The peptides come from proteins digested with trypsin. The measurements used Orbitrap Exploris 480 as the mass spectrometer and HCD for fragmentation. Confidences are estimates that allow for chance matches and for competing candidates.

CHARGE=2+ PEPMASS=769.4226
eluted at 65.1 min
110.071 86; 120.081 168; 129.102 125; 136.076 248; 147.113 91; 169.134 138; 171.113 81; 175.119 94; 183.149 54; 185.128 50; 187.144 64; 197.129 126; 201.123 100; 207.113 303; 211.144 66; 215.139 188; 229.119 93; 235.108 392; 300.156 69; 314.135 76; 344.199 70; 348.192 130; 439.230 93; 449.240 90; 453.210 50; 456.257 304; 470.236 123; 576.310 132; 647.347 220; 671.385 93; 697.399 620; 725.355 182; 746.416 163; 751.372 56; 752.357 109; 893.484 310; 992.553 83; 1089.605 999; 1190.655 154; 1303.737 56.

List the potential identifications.
AYLTPVFVAGSTVGR
P(correct): 99%

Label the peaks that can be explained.
1089.605 = y11 | 235.108 = b2 | 893.484 = y9 | 207.113 = a2 | 136.076 = imm Y | 647.347 = y7 | 215.139 = int LT | 120.081 = imm F | 746.416 = y8 | 1190.655 = y12 | 169.134 = int PV-CO | 576.310 = y6 | 348.192 = b3 | 197.129 = int PV | 201.123 = int TV | 175.119 = y1 | 449.240 = b4 | 992.553 = y10 | 171.113 = int VA | 344.199 = int PVF | 187.144 = int LT-CO | 1303.737 = y13

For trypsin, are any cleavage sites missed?
None.

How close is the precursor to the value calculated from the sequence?
The calculated m/z comes out at 769.4223, for an error of +0.4 ppm.